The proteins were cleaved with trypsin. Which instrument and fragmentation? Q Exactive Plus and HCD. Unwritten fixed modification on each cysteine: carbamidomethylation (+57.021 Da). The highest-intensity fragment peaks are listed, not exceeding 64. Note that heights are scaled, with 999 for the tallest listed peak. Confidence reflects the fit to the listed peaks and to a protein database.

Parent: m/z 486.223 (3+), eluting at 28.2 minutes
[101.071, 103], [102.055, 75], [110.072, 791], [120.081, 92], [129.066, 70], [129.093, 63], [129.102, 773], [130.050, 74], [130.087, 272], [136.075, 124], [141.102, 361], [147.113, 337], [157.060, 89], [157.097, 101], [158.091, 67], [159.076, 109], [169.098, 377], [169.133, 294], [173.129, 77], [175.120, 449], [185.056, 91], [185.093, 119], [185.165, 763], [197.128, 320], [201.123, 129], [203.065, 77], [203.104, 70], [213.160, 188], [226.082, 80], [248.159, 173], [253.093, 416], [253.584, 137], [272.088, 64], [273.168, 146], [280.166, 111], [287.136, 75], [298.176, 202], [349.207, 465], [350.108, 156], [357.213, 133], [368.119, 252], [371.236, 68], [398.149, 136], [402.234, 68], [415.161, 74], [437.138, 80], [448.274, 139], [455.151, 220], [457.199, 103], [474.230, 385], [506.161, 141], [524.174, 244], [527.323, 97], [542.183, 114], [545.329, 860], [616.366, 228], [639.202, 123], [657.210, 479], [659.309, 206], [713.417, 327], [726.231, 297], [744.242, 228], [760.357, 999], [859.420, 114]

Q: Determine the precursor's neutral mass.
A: A neutral mass of 1455.647 Da follows from (m/z − 1.00728) × 3.

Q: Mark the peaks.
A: 147.11 is y1, 248.16 is y2, 349.21 is y3, 448.27 is y4, 545.33 is y5, 273.17 is y5(2+), 616.37 is y6, 713.42 is y7, 357.21 is y7(2+), 253.09 is b2, 368.12 is b3, 455.15 is b4, 542.18 is b5, 657.21 is b6, 744.24 is b7, 129.10 is y1-H2O, 130.09 is y1-NH3, 527.32 is y5-H2O, 350.11 is b3-H2O, 437.14 is b4-H2O, 524.17 is b5-H2O, 639.20 is b6-H2O, 726.23 is b7-H2O, 141.10 is internal-PA-CO, 157.10 is internal-SP-CO, 169.10 is internal-PA, 169.13 is internal-PV-CO, 173.13 is internal-VT-CO, 185.06 is internal-DS-H2O, 185.09 is internal-SP, 197.13 is internal-PV, 201.12 is internal-VT, 203.07 is internal-DS, 203.10 is internal-TT, 280.17 is internal-PVT-H2O, 298.18 is internal-PVT, 110.07 is imm. H

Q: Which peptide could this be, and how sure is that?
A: HDDSSDSPAPVTTK - 0.99

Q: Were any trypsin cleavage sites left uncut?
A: None.

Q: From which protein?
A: H/ACA ribonucleoprotein complex subunit 4 (CBF5, Q9LD90), residues 444 to 457; number of other genes with the same peptide: 2.

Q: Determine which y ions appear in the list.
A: y1, y2, y3, y4, y5, y6 and y7.